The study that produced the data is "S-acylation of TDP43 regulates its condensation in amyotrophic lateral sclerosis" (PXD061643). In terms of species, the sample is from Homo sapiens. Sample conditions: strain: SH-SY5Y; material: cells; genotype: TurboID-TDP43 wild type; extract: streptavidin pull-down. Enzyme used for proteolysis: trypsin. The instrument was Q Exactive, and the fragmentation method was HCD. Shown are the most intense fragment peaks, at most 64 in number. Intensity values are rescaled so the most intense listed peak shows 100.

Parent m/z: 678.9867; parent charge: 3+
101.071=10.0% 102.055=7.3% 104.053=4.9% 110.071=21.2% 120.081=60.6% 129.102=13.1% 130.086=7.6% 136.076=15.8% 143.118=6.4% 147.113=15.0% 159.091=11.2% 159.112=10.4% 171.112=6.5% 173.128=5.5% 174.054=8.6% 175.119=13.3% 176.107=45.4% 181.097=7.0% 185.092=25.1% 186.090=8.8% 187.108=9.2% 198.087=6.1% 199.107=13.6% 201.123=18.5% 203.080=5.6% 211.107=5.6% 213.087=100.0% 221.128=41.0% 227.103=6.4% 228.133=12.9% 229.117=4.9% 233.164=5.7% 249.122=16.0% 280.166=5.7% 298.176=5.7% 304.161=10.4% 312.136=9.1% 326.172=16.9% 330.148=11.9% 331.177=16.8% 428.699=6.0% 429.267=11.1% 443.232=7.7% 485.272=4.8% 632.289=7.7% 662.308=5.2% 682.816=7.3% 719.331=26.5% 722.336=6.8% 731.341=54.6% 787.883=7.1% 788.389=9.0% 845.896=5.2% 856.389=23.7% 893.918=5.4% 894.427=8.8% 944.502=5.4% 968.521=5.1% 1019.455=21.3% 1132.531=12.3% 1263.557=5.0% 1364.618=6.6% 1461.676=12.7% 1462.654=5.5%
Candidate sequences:
#1 FTPDIPTMLYHGTQEER, 0.90
Monoisotopic mass: 2033.9517 Da
Share of listed intensity explained: 72%
Backbone bonds with an ion: 12 of 16
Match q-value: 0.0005
From protein: Lymphoid-specific helicase (HELLS, Q9NRZ9)
Location: 293-309
Precursor neutral mass: 2033.938 Da
Peaks accounted for: 101.071: immonium Q; 102.055: immonium E; 104.053: immonium M; 110.071: immonium H; 120.081: immonium F; 136.076: immonium Y; 171.112: int TP-CO; 175.119: y1+; 181.097: int TP-H2O; 185.092: int PD-CO; 199.107: int TP; 201.123: int DI-CO; 213.087: int PD; 221.128: a2+; 229.117: int DI; 249.122: b2+; 304.161: y2+; 312.136: int PTM-H2O; 326.172: int PDI; 330.148: int PTM; 428.699: y7++; 443.232: int IPTM; 632.289: y10++; 662.308: y5+; 682.816: y11++; 719.331: y6+; 722.336: y12-H2O++; 731.341: y12++; 787.883: y13++; 788.389: y13++ isotope; 856.389: y7+; 893.918: y15++; 894.427: y15++ isotope; 1019.455: y8+; 1132.531: y9+; 1263.557: y10+; 1364.618: y11+; 1461.676: y12+